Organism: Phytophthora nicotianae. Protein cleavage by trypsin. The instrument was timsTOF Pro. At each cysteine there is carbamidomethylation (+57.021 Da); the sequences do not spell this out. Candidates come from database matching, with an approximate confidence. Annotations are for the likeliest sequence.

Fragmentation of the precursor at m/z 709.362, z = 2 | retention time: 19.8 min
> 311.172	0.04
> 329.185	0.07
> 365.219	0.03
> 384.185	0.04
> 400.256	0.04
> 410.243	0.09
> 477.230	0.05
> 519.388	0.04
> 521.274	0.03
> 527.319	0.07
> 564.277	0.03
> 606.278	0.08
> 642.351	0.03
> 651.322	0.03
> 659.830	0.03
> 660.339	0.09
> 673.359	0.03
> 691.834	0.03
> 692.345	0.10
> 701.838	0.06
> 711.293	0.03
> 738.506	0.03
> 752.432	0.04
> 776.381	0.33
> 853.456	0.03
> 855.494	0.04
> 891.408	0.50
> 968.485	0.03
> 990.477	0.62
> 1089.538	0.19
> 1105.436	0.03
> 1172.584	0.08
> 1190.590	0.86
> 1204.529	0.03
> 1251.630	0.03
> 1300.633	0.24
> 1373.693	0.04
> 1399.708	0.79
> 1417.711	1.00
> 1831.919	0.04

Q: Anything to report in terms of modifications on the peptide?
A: No reportable modification.

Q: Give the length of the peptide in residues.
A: Peptide length = 14 residues.

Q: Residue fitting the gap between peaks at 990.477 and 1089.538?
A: The gap amounts to 99.061; the matching residue is valine (V) at residue mass 99.068.

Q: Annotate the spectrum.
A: 311.172 is b3-H2O | 329.185 is b3 | 410.243 is b4-H2O | 477.230 is y5 | 527.319 is b5 | 606.278 is y6 | 642.351 is b6 | 651.322 is y13-NH3(2+) | 659.830 is y13(2+) | 776.381 is y8 | 891.408 is y9 | 990.477 is y10 | 1089.538 is y11 | 1172.584 is y12-H2O | 1190.590 is y12 | 1300.633 is y13-H2O

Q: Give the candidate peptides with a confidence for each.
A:
1. VQTVVDGLEGSDAK, very strong, 99%

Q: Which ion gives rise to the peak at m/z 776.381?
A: m/z 776.381 represents y8, namely the last 8 residues (GLEGSDAK), charge 1+.

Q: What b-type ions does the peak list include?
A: b3, b5 and b6.